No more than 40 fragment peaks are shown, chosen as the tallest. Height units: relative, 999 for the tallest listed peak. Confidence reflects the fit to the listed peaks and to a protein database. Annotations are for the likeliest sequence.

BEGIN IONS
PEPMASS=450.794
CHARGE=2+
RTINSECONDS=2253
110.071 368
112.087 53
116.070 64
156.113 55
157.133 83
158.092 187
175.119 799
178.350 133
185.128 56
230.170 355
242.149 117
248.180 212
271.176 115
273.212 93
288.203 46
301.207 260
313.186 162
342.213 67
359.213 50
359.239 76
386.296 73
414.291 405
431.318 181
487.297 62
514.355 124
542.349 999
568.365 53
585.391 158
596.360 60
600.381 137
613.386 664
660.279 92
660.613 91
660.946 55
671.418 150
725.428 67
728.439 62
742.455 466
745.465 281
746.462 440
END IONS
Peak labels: 112.087 immonium R-NH3, 157.133 internal AL-CO, 158.092 y1-NH3, 175.119 y1, 185.128 internal AL, 230.170 intact tag, 242.149 internal IGA, 271.176 y2-NH3, 273.212 a1, 288.203 y2, 301.207 b1, 313.186 internal IGAA, 342.213 y3-NH3, 359.239 y3, 386.296 a2, 414.291 b2, 487.297 y5, 514.355 a4, 542.349 b4, 585.391 a5, 600.381 y6, 613.386 b5
First choice: [TMT6plex]-AIGAALR
Probability correct: 90%
Modifications: a TMT 6/10/11-plex tag on the N-terminus; Bonds covered: 5 of 6; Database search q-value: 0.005; Residues whose order the peaks leave open: G3-A4

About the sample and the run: The study's record names Homo sapiens and Mus musculus. The study profiles proteome, phosphoproteome and enriched kinome of estrogen receptor-positive breast cancer patient-derived xenograft tumors, including ESR1 fusion-driven models, to find kinase reprogramming that could be targeted. Tumors were compared in multiplexed TMT experiments with deep fractionation and by targeted kinobead assays. Sample details: material: patient-derived xenograft tumor; clinical group: ER-positive breast cancer; fraction: 04. The peptides result from digestion with trypsin. Setup: LTQ Orbitrap, HCD.